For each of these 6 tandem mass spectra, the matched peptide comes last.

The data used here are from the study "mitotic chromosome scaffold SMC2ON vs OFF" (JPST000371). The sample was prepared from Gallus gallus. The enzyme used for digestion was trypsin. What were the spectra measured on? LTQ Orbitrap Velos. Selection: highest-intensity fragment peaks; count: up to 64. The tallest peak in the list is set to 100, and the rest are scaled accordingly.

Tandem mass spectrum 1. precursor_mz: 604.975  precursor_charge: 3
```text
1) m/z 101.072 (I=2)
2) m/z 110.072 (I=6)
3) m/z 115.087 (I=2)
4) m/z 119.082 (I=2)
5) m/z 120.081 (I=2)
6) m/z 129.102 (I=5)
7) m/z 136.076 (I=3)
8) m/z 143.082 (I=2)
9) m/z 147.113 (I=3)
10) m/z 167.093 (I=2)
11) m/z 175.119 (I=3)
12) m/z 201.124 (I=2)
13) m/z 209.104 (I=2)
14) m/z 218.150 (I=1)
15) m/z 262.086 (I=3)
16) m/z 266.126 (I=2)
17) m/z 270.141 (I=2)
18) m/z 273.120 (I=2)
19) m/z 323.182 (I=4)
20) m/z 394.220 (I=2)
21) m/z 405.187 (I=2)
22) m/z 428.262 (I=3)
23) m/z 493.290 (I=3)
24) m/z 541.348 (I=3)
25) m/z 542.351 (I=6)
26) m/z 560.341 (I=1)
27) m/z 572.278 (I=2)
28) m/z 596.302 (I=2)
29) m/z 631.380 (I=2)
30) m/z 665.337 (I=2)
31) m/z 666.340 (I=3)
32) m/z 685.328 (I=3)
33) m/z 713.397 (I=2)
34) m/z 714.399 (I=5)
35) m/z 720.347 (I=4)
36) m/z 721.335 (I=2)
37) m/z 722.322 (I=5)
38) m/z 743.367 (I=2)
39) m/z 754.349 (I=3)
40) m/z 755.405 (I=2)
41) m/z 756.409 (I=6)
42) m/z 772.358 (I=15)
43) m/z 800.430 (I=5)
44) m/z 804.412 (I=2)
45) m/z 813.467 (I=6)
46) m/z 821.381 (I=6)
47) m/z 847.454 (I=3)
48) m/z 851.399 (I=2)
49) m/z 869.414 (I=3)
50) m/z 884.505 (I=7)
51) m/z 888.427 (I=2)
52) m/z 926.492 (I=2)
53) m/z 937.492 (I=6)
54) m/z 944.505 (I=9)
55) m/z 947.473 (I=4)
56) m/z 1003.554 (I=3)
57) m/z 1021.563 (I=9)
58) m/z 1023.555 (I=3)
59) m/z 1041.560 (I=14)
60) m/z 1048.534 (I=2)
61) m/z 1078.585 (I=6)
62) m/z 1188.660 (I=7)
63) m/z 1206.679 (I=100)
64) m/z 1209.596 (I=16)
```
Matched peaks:
  147.113 y1 +K
  218.150 y2 +A
  560.341 y6
  631.380 y7 +A
  847.454 y9 +SE
  944.505 y10 +P
  1041.560 y11 +P
  143.082 b2 +AA
  685.328 b6
  772.358 b7 +S
  869.414 b8 +P
  129.102 y1-H2O
  201.124 y2-NH3
  926.492 y10-H2O
  1023.555 y11-H2O
  754.349 b7-H2O
  851.399 b8-H2O
  115.087 a2
  101.072 imm. Q
Possible sequences:
1) AAQREESPPSEATAAVAK [0.99]
Calculated monoisotopic mass: 1811.9014 Da | Order taken from the database: Q3-E6, S10-E11, T13-V16

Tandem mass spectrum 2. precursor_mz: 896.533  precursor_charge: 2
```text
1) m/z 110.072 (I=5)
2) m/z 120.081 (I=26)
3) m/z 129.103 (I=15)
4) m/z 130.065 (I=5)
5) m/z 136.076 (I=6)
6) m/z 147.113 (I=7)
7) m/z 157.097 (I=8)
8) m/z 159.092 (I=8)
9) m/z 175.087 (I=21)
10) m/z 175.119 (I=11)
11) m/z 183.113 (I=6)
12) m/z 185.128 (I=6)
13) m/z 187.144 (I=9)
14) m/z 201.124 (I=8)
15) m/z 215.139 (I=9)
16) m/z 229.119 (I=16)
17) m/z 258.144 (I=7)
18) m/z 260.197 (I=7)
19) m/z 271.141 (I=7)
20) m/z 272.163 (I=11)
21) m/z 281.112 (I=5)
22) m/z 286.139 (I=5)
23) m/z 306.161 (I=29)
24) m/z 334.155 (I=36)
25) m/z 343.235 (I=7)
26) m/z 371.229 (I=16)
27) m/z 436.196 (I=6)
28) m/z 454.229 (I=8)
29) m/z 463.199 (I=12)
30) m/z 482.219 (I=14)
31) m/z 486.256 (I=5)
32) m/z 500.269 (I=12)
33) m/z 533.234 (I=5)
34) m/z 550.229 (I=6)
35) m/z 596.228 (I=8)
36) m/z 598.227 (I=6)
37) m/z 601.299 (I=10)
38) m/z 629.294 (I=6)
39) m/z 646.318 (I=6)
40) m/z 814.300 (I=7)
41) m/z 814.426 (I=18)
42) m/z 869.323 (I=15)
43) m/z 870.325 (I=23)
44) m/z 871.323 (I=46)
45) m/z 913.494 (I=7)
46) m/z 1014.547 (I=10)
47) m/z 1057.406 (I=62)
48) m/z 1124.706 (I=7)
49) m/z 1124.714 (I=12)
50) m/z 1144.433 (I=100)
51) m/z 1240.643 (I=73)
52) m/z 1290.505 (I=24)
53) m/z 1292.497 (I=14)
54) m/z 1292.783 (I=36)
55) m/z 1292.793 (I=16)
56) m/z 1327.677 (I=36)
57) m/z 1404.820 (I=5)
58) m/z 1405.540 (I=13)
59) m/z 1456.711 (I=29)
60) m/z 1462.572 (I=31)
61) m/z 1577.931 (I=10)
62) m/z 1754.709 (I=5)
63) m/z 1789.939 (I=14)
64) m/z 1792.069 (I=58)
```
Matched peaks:
  147.113 y1 +K
  260.197 y2 +L
  1124.706 y11
  1292.793 y13 +PA
  1577.931 y16 +GVE
  215.139 b2 +TL
  272.163 b3 +G
  371.229 b4 +V
  500.269 b5 +E
  129.103 y1-H2O
  1404.820 y14-NH3
  187.144 a2
  343.235 a4
  1792.069 precursor
Possible sequences:
1) TLGVEPAPDGKGVLVVLK [0.90]
Calculated monoisotopic mass: 1791.0506 Da | Order taken from the database: T1-L2, P6-A7, P8-V16

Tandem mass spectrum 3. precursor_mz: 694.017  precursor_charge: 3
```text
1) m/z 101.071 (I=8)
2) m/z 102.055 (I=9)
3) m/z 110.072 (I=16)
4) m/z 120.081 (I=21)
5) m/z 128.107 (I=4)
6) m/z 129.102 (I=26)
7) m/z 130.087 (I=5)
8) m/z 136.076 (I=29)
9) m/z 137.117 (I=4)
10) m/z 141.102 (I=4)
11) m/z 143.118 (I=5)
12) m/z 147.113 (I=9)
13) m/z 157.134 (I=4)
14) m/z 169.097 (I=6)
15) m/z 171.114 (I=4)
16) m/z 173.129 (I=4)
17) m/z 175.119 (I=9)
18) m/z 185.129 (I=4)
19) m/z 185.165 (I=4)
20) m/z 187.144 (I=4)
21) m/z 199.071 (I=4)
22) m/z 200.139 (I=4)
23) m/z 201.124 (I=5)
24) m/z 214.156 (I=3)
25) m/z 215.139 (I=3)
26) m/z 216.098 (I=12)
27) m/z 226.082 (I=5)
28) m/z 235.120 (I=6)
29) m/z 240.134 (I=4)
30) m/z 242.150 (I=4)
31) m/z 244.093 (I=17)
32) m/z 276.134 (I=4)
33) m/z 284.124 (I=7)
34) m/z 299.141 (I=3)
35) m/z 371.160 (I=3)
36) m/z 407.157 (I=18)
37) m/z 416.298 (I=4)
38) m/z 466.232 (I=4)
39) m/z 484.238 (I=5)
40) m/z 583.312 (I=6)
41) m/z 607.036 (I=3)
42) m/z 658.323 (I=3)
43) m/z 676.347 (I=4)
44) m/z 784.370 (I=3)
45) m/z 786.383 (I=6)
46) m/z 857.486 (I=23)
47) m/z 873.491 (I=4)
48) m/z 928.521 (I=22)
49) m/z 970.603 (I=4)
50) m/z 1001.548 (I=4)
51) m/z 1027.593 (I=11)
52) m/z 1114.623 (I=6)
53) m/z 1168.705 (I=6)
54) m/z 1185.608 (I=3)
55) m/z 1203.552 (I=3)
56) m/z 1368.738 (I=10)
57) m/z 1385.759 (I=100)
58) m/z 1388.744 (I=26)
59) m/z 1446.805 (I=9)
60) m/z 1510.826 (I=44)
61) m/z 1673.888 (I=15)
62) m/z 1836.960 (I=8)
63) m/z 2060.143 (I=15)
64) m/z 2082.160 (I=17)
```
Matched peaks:
  147.113 y1 +K
  416.298 y3 +LR
  857.486 y7
  928.521 y8 +A
  1027.593 y9 +V
  1510.826 y14
  1673.888 y15 +Y
  1836.960 y16 +Y
  244.093 b2 +NE
  407.157 b3 +Y
  129.102 y1-H2O
  130.087 y1-NH3
  200.139 y3-NH3^2+
  226.082 b2-H2O
  216.098 a2
  284.124 int. PAD
  484.238 int. PADSL
  583.312 int. PADSLV
  101.071 imm. Q
  102.055 imm. E
  136.076 imm. Y
Possible sequences:
1) NEYYPADSLVAPTQDLRK [0.90]
Calculated monoisotopic mass: 2079.0273 Da | Order taken from the database: N1-E2, P5-L9, P12-D15, L16-R17

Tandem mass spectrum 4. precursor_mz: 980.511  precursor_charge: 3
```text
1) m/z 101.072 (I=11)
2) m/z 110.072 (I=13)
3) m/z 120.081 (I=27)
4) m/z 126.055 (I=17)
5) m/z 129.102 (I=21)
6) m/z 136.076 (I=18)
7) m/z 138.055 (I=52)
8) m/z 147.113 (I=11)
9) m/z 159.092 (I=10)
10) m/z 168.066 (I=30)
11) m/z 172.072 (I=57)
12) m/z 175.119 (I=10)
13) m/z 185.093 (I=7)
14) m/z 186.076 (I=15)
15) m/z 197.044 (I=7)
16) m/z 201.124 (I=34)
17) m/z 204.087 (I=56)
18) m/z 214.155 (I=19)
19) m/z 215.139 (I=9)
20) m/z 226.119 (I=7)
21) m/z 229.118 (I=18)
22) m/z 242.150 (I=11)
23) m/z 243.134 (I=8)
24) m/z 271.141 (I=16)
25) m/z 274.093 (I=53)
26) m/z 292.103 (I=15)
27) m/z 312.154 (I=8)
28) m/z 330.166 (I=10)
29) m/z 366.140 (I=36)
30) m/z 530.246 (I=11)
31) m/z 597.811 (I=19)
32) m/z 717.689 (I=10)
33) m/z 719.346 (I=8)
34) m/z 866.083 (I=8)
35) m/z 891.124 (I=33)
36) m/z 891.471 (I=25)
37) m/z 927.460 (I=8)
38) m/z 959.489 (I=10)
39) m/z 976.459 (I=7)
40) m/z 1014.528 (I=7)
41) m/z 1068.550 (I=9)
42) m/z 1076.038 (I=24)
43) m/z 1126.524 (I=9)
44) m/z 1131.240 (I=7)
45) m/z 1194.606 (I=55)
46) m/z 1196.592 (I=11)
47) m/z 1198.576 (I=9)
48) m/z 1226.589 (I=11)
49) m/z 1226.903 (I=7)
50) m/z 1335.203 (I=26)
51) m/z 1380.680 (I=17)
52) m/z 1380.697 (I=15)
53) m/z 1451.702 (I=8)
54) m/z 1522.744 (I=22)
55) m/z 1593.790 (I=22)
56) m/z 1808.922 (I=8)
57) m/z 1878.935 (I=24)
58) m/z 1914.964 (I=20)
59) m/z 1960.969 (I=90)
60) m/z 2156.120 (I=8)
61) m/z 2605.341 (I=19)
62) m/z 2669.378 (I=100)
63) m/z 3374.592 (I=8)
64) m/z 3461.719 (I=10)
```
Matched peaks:
  147.113 y1 +K
  1914.964 y16
  1014.528 y17^2+ +I
  2156.120 y18 +Q
  2669.378 y23
  1335.203 y23^2+
  172.072 b2 +GN
  271.141 b3 +V
  1076.038 b19^2+
  129.102 y1-H2O
  215.139 y4-NH3^2+
  312.154 int. SEL-H2O
  330.166 int. SEL
  101.072 imm. Q
  136.076 imm. Y
  159.092 imm. W
Possible sequences:
1) GNVPSSELQIYTWM[+15.9949]DATLKELTSLVK [0.90]
Calculated monoisotopic mass: 2938.4998 Da | Order taken from the database: G1-N2, P4-L8, Y11-K19, E20-V25

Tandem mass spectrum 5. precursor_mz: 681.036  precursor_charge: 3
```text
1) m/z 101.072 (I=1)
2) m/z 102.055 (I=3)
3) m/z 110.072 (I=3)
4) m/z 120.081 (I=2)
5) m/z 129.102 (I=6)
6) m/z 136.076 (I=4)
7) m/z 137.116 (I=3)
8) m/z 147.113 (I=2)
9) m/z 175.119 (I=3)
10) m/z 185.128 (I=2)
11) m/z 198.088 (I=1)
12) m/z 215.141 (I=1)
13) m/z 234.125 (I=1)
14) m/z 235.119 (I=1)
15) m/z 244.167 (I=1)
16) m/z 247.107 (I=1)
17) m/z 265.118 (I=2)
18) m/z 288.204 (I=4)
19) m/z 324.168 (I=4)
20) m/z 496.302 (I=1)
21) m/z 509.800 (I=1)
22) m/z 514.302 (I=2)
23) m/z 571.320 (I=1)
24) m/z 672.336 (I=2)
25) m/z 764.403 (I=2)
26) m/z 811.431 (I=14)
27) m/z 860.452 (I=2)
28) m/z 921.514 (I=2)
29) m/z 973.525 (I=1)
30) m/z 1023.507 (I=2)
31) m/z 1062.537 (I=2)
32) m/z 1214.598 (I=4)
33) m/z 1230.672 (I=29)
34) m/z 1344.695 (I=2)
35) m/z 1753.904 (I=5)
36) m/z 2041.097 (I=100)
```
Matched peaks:
  175.119 y1 +R
  288.204 y2 +I
  514.302 y4 +PE
  811.431 y7 +PAE
  1023.507 y9 +PD
  509.800 b9^2+
  1230.672 b11 +PD
  764.403 b14^2+ +PAE
  1753.904 b16 +PE
  2041.097 precursor
  101.072 imm. Q
  102.055 imm. E
Possible sequences:
1) RRPAQQAPLPDPAEPEIR [0.90]
Calculated monoisotopic mass: 2040.0865 Da | Order taken from the database: R1-L9, P10-D11, P12-E14, P15-E16

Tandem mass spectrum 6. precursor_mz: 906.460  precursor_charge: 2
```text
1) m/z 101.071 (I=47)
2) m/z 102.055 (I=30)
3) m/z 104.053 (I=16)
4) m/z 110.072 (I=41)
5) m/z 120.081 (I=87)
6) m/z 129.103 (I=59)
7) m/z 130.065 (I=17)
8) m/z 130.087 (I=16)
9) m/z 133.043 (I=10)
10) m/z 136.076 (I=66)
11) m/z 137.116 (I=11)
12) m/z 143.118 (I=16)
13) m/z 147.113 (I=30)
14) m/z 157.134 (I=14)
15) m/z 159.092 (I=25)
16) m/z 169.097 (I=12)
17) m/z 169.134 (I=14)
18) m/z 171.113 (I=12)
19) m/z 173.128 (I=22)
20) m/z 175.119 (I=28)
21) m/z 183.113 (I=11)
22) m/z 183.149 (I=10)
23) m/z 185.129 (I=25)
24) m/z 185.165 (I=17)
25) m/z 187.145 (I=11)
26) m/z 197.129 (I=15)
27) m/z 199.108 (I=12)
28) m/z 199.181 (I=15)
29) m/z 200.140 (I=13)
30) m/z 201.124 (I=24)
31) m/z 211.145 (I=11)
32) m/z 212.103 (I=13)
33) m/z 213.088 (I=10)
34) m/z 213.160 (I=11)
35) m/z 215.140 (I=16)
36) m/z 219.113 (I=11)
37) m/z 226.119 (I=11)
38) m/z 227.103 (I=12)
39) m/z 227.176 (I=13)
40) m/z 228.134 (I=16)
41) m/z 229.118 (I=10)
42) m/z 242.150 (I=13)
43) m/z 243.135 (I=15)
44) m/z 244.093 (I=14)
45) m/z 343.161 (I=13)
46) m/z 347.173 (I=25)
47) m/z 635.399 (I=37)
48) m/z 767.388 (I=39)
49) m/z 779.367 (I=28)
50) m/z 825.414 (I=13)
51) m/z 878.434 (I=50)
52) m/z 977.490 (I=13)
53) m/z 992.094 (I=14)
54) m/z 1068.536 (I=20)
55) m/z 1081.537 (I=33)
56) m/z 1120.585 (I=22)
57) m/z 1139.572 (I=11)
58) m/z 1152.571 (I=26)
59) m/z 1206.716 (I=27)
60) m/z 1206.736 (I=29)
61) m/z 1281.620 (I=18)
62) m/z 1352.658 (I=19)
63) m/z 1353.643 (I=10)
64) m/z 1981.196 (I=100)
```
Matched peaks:
  147.113 y1 +K
  1081.537 y9
  1152.571 y10 +A
  1281.620 y11 +E
  1352.658 y12 +A
  219.113 b2 +FA
  347.173 b3 +Q
  129.103 y1-H2O
  130.087 y1-NH3
  101.071 imm. Q
  102.055 imm. E
  120.081 imm. F
  136.076 imm. Y
Possible sequences:
1) FAQLAEAYEVLSDEVK [0.90]
Calculated monoisotopic mass: 1810.8989 Da | Order taken from the database: F1-A2, Y8-V15